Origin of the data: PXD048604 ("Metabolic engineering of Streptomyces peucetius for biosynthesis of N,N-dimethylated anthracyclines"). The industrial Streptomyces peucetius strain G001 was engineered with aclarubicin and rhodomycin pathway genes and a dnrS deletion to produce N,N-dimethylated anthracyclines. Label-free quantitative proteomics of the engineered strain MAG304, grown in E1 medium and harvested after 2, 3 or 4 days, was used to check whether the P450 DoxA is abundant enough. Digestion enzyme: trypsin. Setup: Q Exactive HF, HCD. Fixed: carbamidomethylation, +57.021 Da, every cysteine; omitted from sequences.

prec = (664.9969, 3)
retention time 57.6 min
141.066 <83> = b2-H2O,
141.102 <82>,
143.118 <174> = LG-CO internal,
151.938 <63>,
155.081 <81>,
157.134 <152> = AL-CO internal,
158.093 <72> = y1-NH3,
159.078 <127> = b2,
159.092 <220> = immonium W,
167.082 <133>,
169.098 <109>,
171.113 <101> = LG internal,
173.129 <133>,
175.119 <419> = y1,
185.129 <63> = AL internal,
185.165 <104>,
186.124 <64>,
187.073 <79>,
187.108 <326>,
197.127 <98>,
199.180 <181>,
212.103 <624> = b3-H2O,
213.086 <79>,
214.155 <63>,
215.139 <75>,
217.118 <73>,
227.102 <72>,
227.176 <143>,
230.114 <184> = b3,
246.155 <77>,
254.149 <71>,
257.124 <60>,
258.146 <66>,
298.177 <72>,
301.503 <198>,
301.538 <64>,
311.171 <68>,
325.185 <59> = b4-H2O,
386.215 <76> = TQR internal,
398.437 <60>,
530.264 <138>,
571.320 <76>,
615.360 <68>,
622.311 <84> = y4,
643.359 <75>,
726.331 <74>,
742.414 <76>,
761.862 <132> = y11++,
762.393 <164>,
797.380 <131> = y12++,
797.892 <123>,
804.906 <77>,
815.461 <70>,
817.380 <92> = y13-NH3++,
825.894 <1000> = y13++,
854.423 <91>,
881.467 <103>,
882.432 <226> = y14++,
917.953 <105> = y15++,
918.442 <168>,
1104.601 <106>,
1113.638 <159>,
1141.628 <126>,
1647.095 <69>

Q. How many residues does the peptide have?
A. Number of residues: 17.

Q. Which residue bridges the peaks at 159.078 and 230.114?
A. The spacing comes out at 71.036. That corresponds to alanine (A), residue mass 71.037.

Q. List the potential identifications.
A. ASALGAATQREWENWFR (high)